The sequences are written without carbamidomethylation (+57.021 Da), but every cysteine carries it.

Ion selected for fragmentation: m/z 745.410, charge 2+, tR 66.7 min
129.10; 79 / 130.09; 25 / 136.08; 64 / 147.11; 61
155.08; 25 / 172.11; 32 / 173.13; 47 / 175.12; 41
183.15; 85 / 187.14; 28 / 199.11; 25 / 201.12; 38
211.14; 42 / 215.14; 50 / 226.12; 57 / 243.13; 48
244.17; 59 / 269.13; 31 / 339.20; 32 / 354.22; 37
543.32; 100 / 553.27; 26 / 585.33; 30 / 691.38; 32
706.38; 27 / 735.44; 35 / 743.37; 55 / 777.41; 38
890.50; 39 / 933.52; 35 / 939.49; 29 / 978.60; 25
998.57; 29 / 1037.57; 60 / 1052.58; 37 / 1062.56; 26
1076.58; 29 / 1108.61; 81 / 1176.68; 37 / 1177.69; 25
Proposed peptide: GGPGLAFIAYPEGIK
Estimated confidence: confident, 99%
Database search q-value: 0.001
Neutral mass: 1488.805 Da
Order taken from the database: G1-G4, P11-I14
Fragment annotation:
mz,ion
129.10,y(1)-H2O
130.09,y(1)-NH3
136.08,immonium Y
147.11,y(1)
269.13,b(4)
339.20,int. PGLA
543.32,y(5)
706.38,y(6)
777.41,y(7)
890.50,y(8)
1037.57,y(9)
1108.61,y(10)

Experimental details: Protease used: trypsin. What were the spectra measured on? Orbitrap Fusion Lumos.